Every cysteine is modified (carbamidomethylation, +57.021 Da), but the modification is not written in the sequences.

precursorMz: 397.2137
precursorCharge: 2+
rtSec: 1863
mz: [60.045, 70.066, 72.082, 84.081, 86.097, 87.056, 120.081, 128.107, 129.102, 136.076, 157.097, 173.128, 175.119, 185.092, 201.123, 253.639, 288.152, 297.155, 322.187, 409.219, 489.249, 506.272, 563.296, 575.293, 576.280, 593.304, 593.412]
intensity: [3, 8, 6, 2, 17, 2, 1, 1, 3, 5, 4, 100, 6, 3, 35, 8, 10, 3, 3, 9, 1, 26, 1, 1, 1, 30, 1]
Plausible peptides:
1. SLSPSFR (99%)
Mods: none | Molecular formula: C35H56N10O11 | Precursor mass error: -0.2 ppm | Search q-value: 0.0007 | Neutral mass: 792.413 Da | Stretches of unproven order: S1-L2
Matched peaks: 173.128 a2 | 201.123 b2 | 593.304 y5 | 506.272 y4 | 86.097 imm(L/I) | 288.152 b3 | 409.219 y3 | 70.066 imm(P) | 253.639 y4++ | 175.119 y1 | 157.097 internal SP-CO | 60.045 a1 | 297.155 y5++ | 185.092 internal SP | 322.187 y2 | 576.280 y5-NH3 | 489.249 y4-NH3 | 575.293 y5-H2O | 120.081 imm(F)

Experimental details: The sample material stems from Homo sapiens. Experimental condition: material: depleted plasma; treatment: adalimumab; clinical group: axial spondyloarthritis, non-responder. Enzymatic digestion was performed using trypsin. The instrument was Q Exactive HF.